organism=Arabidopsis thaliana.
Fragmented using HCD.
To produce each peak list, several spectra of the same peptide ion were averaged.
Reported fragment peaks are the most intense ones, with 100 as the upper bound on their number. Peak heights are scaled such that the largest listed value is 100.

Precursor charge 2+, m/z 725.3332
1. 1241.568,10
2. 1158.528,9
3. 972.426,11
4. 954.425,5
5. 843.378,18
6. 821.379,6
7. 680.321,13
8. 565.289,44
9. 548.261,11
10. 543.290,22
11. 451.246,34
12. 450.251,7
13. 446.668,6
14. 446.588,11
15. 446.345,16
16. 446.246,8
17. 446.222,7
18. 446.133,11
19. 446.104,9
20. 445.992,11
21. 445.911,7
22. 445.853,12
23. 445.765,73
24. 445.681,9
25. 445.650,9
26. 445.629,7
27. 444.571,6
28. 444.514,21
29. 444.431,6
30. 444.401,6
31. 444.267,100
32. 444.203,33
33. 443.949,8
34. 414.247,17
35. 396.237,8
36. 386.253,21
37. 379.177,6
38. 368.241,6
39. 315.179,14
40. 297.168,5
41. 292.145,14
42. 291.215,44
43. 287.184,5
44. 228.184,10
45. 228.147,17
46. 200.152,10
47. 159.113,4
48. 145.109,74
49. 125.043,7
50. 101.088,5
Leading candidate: [iTRAQ4plex]-M[Oxidation]SVEYDNC[Carbamidomethyl]K[iTRAQ4plex] (confident, 99%)
Mods: an iTRAQ 4-plex tag on the N-terminus, oxidation on M1, carbamidomethylation on C8 and an iTRAQ 4-plex tag on K9
Monoisotopic mass: 1448.6519 Da
Source protein: Chaperonin 60 subunit beta 2, chloroplastic (CPN60B2, Q9LJE4)
Protein positions: 261-269
Order not shown by the fragments: none
Fragment annotation:
291.215 → y(1)
451.246 → y(2)
565.289 → y(3)
680.321 → y(4)
843.378 → y(5)
972.426 → y(6)
1158.528 → y(8)
292.145 → b(1)
379.177 → b(2)
548.261 → y(3)-17
315.179 → b(2)-64
414.247 → b(3)-64
543.290 → b(4)-64
821.379 → b(6)-64
450.251 → a(3)
145.109 → intact tag